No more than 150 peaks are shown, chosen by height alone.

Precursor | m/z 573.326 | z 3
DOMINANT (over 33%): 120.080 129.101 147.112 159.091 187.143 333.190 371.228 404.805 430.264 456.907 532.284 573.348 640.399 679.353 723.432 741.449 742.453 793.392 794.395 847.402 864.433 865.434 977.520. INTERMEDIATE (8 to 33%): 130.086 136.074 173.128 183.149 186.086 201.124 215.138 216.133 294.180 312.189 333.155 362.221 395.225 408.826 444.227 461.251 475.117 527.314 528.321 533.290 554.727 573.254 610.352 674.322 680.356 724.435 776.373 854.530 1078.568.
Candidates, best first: {"SKLTPITIANFAQWK": 0.99}
PTMs: none
Intensity explained: 84%
Cleavages seen: 12 of 14
Protein: Translation machinery-associated protein 46 (TMA46, Q12000)
Organism: Saccharomyces cerevisiae
Ions assigned: 147.112 (y1) | 333.190 (y2) | 461.251 (y3) | 532.284 (y4) | 679.353 (y5) | 793.392 (y6) | 864.433 (y7) | 977.520 (y8) | 1078.568 (y9) | 216.133 (b2) | 430.264 (b4) | 527.314 (b5) | 640.399 (b6) | 741.449 (b7) | 371.228 (b7 2+) | 854.530 (b8) | 129.101 (y1-H2O) | 130.086 (y1-NH3) | 444.227 (y3-NH3) | 776.373 (y6-NH3) | 847.402 (y7-NH3) | 312.189 (b3-NH3) | 723.432 (b7-H2O) | 362.221 (b7-H2O 2+) | 186.086 (int. AN) | 187.143 (int. LT-CO) | 215.138 (int. LT) | 333.155 (int. ANF) | 610.352 (int. PITIAN) | 120.080 (Imm-F) | 159.091 (Imm-W) | 528.321 (b5 13C) | 533.290 (y4 13C) | 680.356 (y5 13C) | 724.435 (b7-H2O 13C) | 742.453 (b7 13C) | 794.395 (y6 13C) | 865.434 (y7 13C)

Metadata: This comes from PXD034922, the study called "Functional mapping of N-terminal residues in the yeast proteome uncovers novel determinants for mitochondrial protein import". The origin of the sample is Saccharomyces cerevisiae. The study tests whether N-terminal acetyltransferases NatA, NatB and NatC bind translating ribosomes that make specific sets of proteins, especially mitochondrial precursors for NatC. Protein A-tagged catalytic subunits (Ard1p, Nat3p, Mak3p) were immunoprecipitated by selective translating ribosome affinity purification, with an untagged strain as control. Co-purified proteins were identified by label-free LC-MS/MS in two independent experiments. Sample conditions: strain: BY4741; material: cells; genotype: ARD1-protein A tagged; treatment: bait Ard1p (NatA); extract: IgG affinity purification of translating ribosomes (sel-TRAP). The digesting enzyme was trypsin. Instrument: Q Exactive (fragmentation by HCD).